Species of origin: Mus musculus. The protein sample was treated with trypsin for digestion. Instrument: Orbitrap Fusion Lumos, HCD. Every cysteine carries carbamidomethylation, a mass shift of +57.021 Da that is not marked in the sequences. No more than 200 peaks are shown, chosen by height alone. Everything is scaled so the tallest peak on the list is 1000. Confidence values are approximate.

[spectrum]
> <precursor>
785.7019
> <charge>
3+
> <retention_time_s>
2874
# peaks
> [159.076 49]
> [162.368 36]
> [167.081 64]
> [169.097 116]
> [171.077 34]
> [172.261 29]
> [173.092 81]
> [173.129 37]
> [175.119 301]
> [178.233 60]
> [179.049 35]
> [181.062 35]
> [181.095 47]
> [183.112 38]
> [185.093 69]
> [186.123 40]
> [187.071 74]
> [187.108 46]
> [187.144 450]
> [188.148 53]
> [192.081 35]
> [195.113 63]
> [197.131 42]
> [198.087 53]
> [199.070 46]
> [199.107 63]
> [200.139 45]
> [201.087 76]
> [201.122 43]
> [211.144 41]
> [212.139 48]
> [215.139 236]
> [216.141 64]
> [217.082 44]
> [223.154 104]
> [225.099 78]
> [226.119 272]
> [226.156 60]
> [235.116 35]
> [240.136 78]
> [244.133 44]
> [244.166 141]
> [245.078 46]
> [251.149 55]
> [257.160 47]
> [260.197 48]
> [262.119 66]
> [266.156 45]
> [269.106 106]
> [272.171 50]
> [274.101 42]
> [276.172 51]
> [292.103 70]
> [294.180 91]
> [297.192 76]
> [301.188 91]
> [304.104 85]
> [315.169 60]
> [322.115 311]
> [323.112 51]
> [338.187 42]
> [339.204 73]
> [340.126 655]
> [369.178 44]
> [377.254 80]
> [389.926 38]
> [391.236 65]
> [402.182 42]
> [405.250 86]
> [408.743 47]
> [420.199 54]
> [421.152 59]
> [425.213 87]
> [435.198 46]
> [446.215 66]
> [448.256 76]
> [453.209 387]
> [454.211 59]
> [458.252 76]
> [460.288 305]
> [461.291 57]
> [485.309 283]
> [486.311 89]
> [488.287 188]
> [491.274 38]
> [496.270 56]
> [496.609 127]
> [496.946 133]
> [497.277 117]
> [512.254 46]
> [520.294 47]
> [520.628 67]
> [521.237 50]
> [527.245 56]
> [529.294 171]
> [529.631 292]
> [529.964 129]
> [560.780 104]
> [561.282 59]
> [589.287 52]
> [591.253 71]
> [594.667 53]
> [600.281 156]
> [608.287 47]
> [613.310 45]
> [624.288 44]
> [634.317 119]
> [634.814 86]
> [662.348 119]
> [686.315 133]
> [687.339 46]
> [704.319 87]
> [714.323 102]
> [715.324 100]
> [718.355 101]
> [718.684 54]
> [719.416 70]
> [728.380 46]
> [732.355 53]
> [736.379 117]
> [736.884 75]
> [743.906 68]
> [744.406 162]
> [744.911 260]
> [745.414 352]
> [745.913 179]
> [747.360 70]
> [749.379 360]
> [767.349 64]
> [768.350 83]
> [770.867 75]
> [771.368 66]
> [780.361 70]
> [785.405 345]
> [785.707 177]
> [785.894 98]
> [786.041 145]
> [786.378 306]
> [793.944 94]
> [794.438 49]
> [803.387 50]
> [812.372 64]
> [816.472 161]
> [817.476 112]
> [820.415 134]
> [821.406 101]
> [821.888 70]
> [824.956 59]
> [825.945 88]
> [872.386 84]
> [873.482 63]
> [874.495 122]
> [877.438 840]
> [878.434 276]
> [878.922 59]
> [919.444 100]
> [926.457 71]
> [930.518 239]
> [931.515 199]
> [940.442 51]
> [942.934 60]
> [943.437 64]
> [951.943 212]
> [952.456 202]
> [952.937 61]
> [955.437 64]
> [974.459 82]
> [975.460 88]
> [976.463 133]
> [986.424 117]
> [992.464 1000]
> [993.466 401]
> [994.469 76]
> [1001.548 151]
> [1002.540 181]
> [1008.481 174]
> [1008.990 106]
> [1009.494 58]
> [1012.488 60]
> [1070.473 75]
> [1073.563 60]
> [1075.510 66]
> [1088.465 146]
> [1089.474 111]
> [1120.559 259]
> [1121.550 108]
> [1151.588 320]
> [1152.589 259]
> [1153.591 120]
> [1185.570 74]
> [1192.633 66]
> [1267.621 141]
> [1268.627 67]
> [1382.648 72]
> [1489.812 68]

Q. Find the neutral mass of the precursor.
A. Neutral mass = 3 × (m/z − 1.00728) = 2354.084 Da.

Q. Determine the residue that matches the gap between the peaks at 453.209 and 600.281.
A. gap=147.072; residue=phenylalanine (F); residue mass=147.068

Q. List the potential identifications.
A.
1. DSHLFNTGTDFKDGASSDSVVR, 99%

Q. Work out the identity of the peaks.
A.
992.464,y10
877.438,y9
340.126,b3
993.466,y10 isotope
453.209,b4
749.379,y7
322.115,b3-H2O
460.288,y4
175.119,y1
878.434,y9 isotope
1120.559,y11
951.943,y18^2+
1008.481,y19^2+
600.281,b5
1088.465,b10
1267.621,y12
820.415,y8
634.317,y12^2+
662.348,y6
169.097,internal-SV-H2O
1089.474,b10 isotope
1008.990,y19^2+ isotope
560.780,y11^2+
223.154,internal-HL-CO
714.323,b6
975.460,y10-H2O isotope
425.213,a4
634.814,y12^2+ isotope
872.386,b8
974.459,y10-H2O
225.099,internal-SH
994.469,y10 2nd isotope
770.867,y15^2+
1382.648,y13
747.360,y21^3+
1268.627,y12 isotope
262.119,internal-FN
771.368,y15^2+ isotope
943.437,y18-H2O^2+ isotope
942.934,y18-H2O^2+
561.282,y11^2+ isotope
454.211,b4 isotope
1009.494,y19^2+ 2nd isotope
461.291,y4 isotope
251.149,internal-HL
732.355,y7-NH3
276.172,internal-FK
803.387,y8-NH3
159.076,internal-TG
257.160,y2-NH3
435.198,b4-H2O
199.070,internal-TD-H2O
187.108,internal-SV
217.082,internal-TD
274.101,internal-GTD